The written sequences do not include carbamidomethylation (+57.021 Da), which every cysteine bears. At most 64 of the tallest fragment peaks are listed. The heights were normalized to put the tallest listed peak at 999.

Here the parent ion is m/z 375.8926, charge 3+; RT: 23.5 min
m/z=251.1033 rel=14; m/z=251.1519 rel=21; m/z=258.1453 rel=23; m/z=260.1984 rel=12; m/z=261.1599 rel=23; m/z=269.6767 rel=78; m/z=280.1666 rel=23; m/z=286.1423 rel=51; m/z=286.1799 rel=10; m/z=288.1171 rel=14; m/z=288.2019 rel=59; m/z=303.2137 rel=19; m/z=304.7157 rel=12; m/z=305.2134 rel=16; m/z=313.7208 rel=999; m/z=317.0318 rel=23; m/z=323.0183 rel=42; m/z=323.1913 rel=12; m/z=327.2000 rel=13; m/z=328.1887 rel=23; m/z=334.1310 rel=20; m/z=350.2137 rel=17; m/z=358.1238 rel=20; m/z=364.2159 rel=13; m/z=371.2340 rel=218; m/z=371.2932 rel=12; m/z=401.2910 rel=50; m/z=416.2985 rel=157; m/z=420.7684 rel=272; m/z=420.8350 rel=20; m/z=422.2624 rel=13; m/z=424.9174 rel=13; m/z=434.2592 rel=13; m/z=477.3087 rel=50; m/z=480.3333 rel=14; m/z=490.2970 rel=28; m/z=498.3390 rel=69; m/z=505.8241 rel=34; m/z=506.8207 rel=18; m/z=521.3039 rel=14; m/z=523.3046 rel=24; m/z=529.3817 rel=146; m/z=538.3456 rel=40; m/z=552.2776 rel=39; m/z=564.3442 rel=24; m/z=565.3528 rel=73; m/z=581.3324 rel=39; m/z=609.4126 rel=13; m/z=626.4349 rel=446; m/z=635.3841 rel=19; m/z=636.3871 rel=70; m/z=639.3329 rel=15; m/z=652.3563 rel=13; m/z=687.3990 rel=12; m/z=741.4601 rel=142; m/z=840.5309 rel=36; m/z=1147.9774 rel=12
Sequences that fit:
* DGIVDPLLRK (prob. 99%)
Mods: none; Precursor mass error: +0.5 ppm; Explained intensity: 71%; Source protein: Chaperone protein ClpB (clpB, A0A7Y4IJ11); Species: Myxococcus xanthus; Neutral mass: 1124.656 Da
Peak labels: y2 = 303.2137 | y3 = 416.2985 | y4 = 529.3817 | y5 = 626.4349 | y5++ = 313.7208 | y6 = 741.4601 | y6++ = 371.2340 | y7 = 840.5309 | y7++ = 420.7684 | y8++ = 477.3087 | y9++ = 505.8241 | b3 = 286.1423 | y5-NH3 = 609.4126 | a3 = 258.1453 | internal IVD = 328.1887

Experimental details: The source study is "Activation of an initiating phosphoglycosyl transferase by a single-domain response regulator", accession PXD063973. The material is from Myxococcus xanthus DK 1622. Experimental condition: strain: DK1622 background; material: cells. Cleavage enzyme: trypsin. Precursors were fragmented using HCD; instrument: Orbitrap Exploris 480.